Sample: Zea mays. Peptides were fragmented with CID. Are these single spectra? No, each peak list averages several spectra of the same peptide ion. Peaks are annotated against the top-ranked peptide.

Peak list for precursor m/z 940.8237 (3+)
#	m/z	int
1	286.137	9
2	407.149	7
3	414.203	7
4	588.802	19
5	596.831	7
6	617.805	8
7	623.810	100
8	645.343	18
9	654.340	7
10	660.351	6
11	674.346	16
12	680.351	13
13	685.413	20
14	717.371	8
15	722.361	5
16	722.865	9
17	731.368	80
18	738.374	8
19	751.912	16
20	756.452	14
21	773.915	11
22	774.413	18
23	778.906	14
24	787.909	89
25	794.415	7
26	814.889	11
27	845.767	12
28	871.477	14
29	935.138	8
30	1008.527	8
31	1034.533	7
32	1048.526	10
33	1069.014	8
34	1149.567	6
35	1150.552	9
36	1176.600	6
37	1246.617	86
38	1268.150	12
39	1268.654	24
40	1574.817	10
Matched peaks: 623.810 [y11++], 787.909 [b15++], 1246.617 [y11], 731.368 [b14++], 1268.654 [y23++ iso1], 685.413 [y6], 674.346 [b13++], 778.906 [b15-H2O++], 756.452 [y7], 871.477 [y8], 680.351 [y12++], 1268.150 [y23++], 845.767 [y23+++], 1574.817 [b15], 1048.526 [b11], 722.865 [b14-H2O++ iso1], 286.137 [b3], 617.805 [b12++], 935.138 [precursor-NH3+++], 1034.533 [y9], 654.340 [b7], 414.203 [internal WLN], 1149.567 [y10], 722.361 [b14-H2O++]
Match: EGVPTAVSHGLWLNIPDYDAPTQLVK (probable)
Modified residues: none | Molecular formula: C129H198N32O39 | Calculated mass: 2819.4494 Da | Intensity explained: 78% | Backbone bonds with an ion: 12 of 25 | Residues the ladder does not order: E1-V3, P4-V7, S8-L11, P21-K26